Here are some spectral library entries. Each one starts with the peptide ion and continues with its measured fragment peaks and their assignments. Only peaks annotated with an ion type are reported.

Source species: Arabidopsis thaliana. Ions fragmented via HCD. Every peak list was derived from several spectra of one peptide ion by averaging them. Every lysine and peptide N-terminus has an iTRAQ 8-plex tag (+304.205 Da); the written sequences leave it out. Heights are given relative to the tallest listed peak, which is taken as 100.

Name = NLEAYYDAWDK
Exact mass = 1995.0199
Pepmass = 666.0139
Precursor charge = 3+
102.055; 5.4 <immonium E> | 136.075; 100.0 <immonium Y> | 159.091; 47.5 <immonium W>
279.097; 7.0 <int YD> | 305.209; 5.0 <tag ion> | 419.252; 32.7 <b1+>
451.314; 18.1 <y1+> | 504.340; 7.2 <a2+> | 532.335; 16.4 <b2+>
566.342; 11.3 <y2+> | 661.378; 29.1 <b3+> | 732.416; 22.5 <b4+>
$$$$
Match confidence: confident